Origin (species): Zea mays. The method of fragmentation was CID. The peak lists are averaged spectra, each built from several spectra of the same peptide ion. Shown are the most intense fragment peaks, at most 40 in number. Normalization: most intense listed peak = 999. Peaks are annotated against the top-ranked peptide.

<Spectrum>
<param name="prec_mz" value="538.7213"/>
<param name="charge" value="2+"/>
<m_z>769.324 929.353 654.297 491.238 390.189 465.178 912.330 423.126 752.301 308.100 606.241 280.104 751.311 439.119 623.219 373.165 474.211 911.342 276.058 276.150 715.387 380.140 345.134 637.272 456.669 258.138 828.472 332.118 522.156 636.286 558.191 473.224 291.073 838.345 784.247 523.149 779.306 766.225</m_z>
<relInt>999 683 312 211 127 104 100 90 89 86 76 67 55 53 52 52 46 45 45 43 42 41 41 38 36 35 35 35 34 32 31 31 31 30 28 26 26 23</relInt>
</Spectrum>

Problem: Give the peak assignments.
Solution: 276.150 y2 +EK; 390.189 y3 +N; 491.238 y4 +T; 654.297 y5 +Y; 769.324 y6 +D; 929.353 y7 +C[Carbamidomethyl]; 465.178 y7^2; 308.100 b2 +FC[Carbamidomethyl]; 423.126 b3 +D; 258.138 y2-H2O; 373.165 y3-NH3; 473.224 y4-H2O; 474.211 y4-NH3; 636.286 y5-H2O; 637.272 y5-NH3; 751.311 y6-H2O; 752.301 y6-NH3; 911.342 y7-H2O; 456.669 y7-NH3^2; 784.247 b6-NH3; 280.104 a2; 276.058 int C[Carbamidomethyl]D; 345.134 int TNE; 380.140 int DYT; 439.119 int C[Carbamidomethyl]DY

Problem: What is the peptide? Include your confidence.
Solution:
1. FC[Carbamidomethyl]DYTNEK (confidence 99%)

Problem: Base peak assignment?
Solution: That's y6 at m/z 769.324, in other words the last 6 residues (DYTNEK), charge 1+.

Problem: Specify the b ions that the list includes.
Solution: b2 and b3.

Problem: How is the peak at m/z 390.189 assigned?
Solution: The peak at m/z 390.189 is assigned to y3, which represents the last 3 residues (NEK), charge 1+.